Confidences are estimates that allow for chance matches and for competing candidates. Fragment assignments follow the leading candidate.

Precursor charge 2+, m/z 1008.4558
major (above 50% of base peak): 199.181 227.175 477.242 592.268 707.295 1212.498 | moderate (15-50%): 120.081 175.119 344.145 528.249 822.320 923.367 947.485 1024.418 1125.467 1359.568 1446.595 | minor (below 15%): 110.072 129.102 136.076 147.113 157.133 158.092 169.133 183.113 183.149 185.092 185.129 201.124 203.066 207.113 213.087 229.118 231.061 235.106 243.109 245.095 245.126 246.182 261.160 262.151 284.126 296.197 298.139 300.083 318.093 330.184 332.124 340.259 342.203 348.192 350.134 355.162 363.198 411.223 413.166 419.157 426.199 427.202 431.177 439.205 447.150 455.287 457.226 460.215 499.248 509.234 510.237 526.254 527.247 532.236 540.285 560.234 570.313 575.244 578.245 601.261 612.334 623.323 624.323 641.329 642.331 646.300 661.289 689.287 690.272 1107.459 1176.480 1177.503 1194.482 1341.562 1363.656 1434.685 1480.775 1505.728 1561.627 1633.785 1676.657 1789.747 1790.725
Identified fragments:
120.081 immonium F
158.092 y1-17
175.119 y1
199.181 a2
201.124 internal LD-28
203.066 internal DS
207.113 internal SF-28
227.175 b2
229.118 internal LD
231.061 internal DD
235.106 internal SF
245.126 y2-17
262.151 y2
300.083 internal DDS-18
318.093 internal DDS
332.124 internal DSF-18
340.259 b3
342.203 internal LLD
344.145 internal LDD
350.134 internal DSF
363.198 y3
431.177 internal LDDS
455.287 b4
460.215 y4-17
477.242 y4
570.313 b5
575.244 y5-17
592.268 y5
689.287 y6-18
690.272 y6-17
707.295 y6
822.320 y7
923.367 y8
1024.418 y9
1107.459 y10-18
1125.467 y10
1194.482 y11-18
1212.498 y11
1341.562 y12-18
1359.568 y12
1446.595 y13
1561.627 y14
1676.657 y15
1789.747 y16
Best candidate: LLLDDSFSTTTDN[Deamidated]DNTSR
ID confidence: secure, 99%
PTMs: deamidation on N13
Calculated mass: 2014.8967 Da
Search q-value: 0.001
From protein: ADP-dependent glucokinase (LOC118267510, A0A2H1VZG5)
Organism: Spodoptera frugiperda
Residues the ladder does not order: none

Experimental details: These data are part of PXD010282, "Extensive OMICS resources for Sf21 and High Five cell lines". The study covers Spodoptera frugiperda and Trichoplusia ni. Recorded for this sample: strain: Sf21; material: cells; extract: tryptic peptides, high pH reversed-phase prefractionated; method: MaxQuant Andromeda peak list, HCD FTMS. For digestion, trypsin was used. Charge deconvolution was applied to those fragments whose charge was readable.